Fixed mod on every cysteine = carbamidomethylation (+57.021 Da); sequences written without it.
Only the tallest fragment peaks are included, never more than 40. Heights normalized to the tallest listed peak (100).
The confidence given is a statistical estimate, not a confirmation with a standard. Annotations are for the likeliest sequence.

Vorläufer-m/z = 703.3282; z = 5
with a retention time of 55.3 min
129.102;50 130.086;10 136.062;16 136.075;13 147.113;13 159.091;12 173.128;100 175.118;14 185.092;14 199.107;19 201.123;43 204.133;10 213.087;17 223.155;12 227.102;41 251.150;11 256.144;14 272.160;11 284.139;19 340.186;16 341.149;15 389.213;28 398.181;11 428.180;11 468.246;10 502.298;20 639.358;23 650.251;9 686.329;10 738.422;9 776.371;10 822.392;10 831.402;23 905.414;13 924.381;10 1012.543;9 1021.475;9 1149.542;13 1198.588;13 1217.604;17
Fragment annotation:
147.113 y1
204.133 y2
389.213 y4
502.298 y5
639.358 y6
738.422 y7
1012.543 y9
831.402 y15^2
201.123 b2
272.160 b3
129.102 y1-H2O
130.086 y1-NH3
822.392 y15-H2O^2
1021.475 y18-NH3^2
173.128 a2
185.092 SP internal
199.107 PE-CO internal
213.087 PD internal
223.155 HI-CO internal
227.102 PE internal
251.150 HI internal
256.144 PW-CO internal
284.139 PW internal
340.186 PEL internal
398.181 PWN internal
428.180 PDQS internal
468.246 PELQ internal
650.251 PGHDQD internal
159.091 immonium W
Best match: TVAAGCPDQSPELQPWNPGHDQDHHVHIGQGK
Confidence: highly likely
Mods: only the fixed ones
Theoretical neutral mass: 3511.6076 Da
Error: -0.8 ppm
Intensity explained: 80%
From protein: Cell migration-inducing and hyaluronan-binding protein (CEMIP, Q8WUJ3)
Protein's organism: Homo sapiens
Order not shown by the fragments: T1-V2, A4-N17, P18-D23, G29-Q30

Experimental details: The specimen is from Homo sapiens. Confluent quiescent fibroblasts switched to labeled medium; cell pellets lysed, reduced, alkylated, acetone-precipitated and trypsin-digested; nano-LC-MS/MS in data-dependent mode on a Q Exactive, analysis of isotopic envelopes and label incorporation. Experimental condition: strain: primary fibroblasts; material: cell pellet; genotype: wild type; time: 0 days of labeling; growth state: confluent quiescent. Fragmentation used: HCD.